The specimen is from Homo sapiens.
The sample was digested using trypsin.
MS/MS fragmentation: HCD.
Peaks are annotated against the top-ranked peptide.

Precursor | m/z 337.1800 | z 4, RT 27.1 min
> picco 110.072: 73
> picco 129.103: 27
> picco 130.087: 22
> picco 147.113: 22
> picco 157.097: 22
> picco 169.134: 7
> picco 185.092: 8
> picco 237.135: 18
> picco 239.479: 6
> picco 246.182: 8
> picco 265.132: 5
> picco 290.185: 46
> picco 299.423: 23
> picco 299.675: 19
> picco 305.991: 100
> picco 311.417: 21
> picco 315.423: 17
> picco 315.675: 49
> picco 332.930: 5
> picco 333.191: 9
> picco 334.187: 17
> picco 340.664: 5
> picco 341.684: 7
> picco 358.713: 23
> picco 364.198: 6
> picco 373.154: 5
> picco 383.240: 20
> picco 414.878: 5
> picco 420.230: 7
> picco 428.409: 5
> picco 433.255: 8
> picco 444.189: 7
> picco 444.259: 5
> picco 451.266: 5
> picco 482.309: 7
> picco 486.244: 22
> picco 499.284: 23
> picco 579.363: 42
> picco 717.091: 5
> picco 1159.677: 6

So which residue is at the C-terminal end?
K, that is, lysine.

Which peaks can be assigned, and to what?
147.113 -> y1+ +K, 246.182 -> y2+ +V, 383.240 -> y3+ +H, 482.309 -> y4+ +V, 579.363 -> y5+ +P, 290.185 -> y5++, 358.713 -> y6++ +H, 239.479 -> y6+++, 420.230 -> y11+++, 315.423 -> y11++++, 185.092 -> b2+ +SP, 129.103 -> y1-H2O+, 130.087 -> y1-NH3+, 499.284 -> y9-NH3++, 157.097 -> a2+, 332.930 -> precursor-NH3++++, 237.135 -> int. VH, 334.187 -> int. VHP, 373.154 -> int. PM(ox)Q, 433.255 -> int. VHPV, 444.189 -> int. PM(ox)QA, 110.072 -> immonium H

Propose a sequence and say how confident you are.
SPM(ox)QAVHPVHVK
Estimated confidence: good, 90%